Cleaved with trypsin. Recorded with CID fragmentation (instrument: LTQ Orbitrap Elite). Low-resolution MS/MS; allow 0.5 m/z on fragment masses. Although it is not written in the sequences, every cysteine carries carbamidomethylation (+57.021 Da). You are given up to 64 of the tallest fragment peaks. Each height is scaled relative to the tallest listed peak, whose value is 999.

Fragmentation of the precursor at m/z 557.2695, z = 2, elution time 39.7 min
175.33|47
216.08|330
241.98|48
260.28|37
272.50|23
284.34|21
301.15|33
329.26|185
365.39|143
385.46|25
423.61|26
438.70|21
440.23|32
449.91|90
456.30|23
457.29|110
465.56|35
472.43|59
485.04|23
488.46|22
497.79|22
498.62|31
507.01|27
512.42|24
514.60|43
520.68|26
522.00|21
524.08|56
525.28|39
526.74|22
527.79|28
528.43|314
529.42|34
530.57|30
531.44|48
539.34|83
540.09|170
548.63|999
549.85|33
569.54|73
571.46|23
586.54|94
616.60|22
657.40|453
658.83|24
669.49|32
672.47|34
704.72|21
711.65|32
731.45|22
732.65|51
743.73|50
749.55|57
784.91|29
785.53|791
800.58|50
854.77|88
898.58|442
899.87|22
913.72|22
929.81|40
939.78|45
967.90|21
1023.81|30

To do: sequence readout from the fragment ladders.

In neutral form, the 2+ precursor at m/z 557.2695 has a mass of 1112.524 Da.

y ladder (C-terminus first), start = water + proton (19.018):
y1 175.33: +156.31 = R
y 365.39: +190.06 = a gap of unknown composition
y 528.43: +163.04 = Y
y 657.40: +128.97 = E
y 785.53: +128.13 = K/Q
y 898.58: +113.05 = L/I
Going from the last y ion to the whole peptide (MH+): 214.95 = perhaps K/Q + S, or N + T (order unknown)

b ladder from the N-terminus, baseline proton = 1.007:
b2 216.08: +215.07 = perhaps K/Q + S, or N + T (order unknown)
b3 329.26: +113.18 = L/I
b4 457.29: +128.03 = K/Q
b5 586.54: +129.25 = E
b6 749.55: +163.01 = Y
b 939.78: +190.23 = a gap of unknown composition
MH+ less water exceeds the last b ion by 155.74, corresponding to R

From these steps alone: [gap 215.07]L(K/Q)EY[gap 190.23]R. Each L may be isoleucine.

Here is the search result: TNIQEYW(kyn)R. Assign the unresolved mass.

- TN: calculated 215.091, observed 215.07
- W(kyn): calculated 190.074, observed 190.23
Calculated mass 1112.525 Da; observed 1112.524 Da.

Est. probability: 90%
Matched peaks: 175.33: y_1, 365.39: y_2, 528.43: y_3, 657.40: y_4, 785.53: y_5, 898.58: y_6, 449.91: y_6(2+), 216.08: b_2, 329.26: b_3, 457.29: b_4, 586.54: b_5, 749.55: b_6, 939.78: b_7, 569.54: b_5-NH3, 731.45: b_6-H2O, 548.63: precursor-H2O(2+), 529.42: y_3 13C